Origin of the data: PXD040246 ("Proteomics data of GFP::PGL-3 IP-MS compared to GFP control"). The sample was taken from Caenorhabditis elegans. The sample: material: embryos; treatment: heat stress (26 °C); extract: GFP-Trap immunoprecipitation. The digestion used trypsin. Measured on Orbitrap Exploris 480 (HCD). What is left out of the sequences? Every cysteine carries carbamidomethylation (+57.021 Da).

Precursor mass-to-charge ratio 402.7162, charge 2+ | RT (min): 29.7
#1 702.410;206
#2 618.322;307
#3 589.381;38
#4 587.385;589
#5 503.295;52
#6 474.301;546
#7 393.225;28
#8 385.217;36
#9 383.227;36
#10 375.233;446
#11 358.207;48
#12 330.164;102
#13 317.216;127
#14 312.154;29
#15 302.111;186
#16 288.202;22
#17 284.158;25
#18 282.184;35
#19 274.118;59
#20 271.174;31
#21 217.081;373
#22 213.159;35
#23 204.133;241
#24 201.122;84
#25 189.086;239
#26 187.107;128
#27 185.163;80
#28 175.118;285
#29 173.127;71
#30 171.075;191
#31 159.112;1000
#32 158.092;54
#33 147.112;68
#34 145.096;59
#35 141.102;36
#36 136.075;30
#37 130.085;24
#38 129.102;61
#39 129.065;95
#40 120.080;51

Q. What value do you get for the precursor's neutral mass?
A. Evaluating 2 × (m/z − 1.00728) gives 803.418 Da.

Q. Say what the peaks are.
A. 147.112 is y1 +K, 204.133 is y2 +G, 317.216 is y3 +I, 503.295 is y4 +W, 618.322 is y5 +D, 187.107 is b2 +SV, 129.102 is y1-18, 130.085 is y1-17, 159.112 is a2

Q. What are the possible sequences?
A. SVDWIGK (prob. 98%)

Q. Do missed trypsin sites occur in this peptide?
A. None present.

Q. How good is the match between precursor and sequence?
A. With a calculated m/z of 402.7162, the error comes to +0.1 ppm.

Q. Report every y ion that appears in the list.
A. y1, y2, y3, y4 and y5.

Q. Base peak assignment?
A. The annotation at m/z 159.112 is a2, which stands for the first 2 residues (SV), charge 1+, minus CO.